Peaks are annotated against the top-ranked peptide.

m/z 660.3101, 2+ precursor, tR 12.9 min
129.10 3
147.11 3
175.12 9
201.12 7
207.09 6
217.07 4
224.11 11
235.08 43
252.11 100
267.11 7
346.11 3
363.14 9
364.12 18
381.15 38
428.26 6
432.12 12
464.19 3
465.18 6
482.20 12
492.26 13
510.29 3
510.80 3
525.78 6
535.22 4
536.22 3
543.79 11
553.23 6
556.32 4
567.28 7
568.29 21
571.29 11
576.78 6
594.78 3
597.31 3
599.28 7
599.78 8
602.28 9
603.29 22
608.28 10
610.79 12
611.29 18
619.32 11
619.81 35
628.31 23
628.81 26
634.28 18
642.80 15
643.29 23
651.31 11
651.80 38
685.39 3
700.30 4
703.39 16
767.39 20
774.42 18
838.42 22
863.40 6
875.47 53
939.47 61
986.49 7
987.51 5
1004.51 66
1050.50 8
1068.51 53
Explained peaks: [(175.12, "y1"), (492.26, "y4"), (767.39, "y6"), (838.42, "y7"), (939.47, "y8"), (1068.51, "y9"), (603.29, "y10^2"), (252.11, "b2"), (381.15, "b3"), (482.20, "b4"), (553.23, "b5"), (700.30, "b6"), (428.26, "y4-64"), (556.32, "y5-64"), (703.39, "y6-64"), (774.42, "y7-64"), (875.47, "y8-64"), (1004.51, "y9-64"), (1050.50, "y9-18"), (571.29, "y10-64^2"), (235.08, "b2-17"), (363.14, "b3-18"), (364.12, "b3-17"), (464.19, "b4-18"), (465.18, "b4-17"), (535.22, "b5-18"), (224.11, "a2"), (628.31, "precursor-64^2"), (651.31, "precursor-18^2"), (651.80, "precursor-17^2"), (267.11, "int HE"), (628.81, "precursor-64^2 13C")]
Suggested sequence: NHETAFQGM[Oxidation]LR (secure, 99%)
Modifications: oxidation on M9; Chemical formula: C55H86N18O18S; Calculated monoisotopic mass: 1318.6088 Da; Species: Homo sapiens; Observed mass: 1318.606 Da

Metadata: The sample derives from Homo sapiens. Sample conditions: run type: fraction series; strain: HEK293; material: cells; fraction: 17. Peptides were produced with trypsin as the protease. Precursors were fragmented using HCD.